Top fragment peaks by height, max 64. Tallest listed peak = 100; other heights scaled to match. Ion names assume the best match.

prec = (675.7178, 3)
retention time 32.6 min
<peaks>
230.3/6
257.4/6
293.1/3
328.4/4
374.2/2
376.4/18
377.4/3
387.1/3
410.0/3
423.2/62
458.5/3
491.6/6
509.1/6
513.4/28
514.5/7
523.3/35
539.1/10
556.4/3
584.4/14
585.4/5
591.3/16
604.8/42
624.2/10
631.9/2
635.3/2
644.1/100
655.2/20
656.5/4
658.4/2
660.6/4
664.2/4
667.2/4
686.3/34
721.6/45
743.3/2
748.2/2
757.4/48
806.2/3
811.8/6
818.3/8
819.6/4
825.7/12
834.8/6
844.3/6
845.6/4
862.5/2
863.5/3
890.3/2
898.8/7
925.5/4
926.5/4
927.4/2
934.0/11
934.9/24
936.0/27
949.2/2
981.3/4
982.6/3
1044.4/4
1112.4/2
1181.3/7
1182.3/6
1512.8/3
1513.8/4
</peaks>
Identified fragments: {"376.4": "y1+ +K[TMT6plex]", "513.4": "y2+ +H", "584.4": "y3+ +A", "655.2": "y4+ +A", "818.3": "y5+ +Y", "981.3": "y6+ +Y", "591.3": "y8++ +AE", "658.4": "b2+ +[TMT6plex]-AK[TMT6plex]", "844.3": "b4+ +AD", "423.2": "b4++", "523.3": "b6++ +AE", "604.8": "b7++ +Y", "686.3": "b8++ +Y", "721.6": "b9++ +A", "1512.8": "b10+ +A", "757.4": "b10++", "825.7": "b11++ +H", "377.4": "y1+ isotope", "514.5": "y2+ isotope", "585.4": "y3+ isotope"}
Ranked matches:
#1 [TMT6plex]-AK[TMT6plex]ADAEYYAAHK[TMT6plex]	high
Modifications: a TMT 6/10/11-plex tag on the N-terminus, a TMT 6/10/11-plex tag on K2 and a TMT 6/10/11-plex tag on K12
Elemental formula: C84[13C]12H148N19[15N]3O25
Calculated mass: 2024.1300 Da
Intensity explained: 56%
Protein: Erlin-1 (ERLIN1, O75477)
Species: Homo sapiens
Precursor neutral mass: 2024.132 Da
Residues whose order the peaks leave open: A1-K2, A3-D4, A5-E6

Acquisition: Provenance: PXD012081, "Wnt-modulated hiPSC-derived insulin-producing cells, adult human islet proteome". Material from Homo sapiens was analysed. Conditions of this sample: run type: fraction series; material: hiPSC-derived pancreatic endocrine cells and adult pancreatic islets (mixed in TMT pool); extract: basic pH reversed-phase peptide fraction. Cleavage enzyme: trypsin. MS/MS on Orbitrap Fusion, fragmentation by CID. MS2 resolution: low (0.5 m/z tolerance).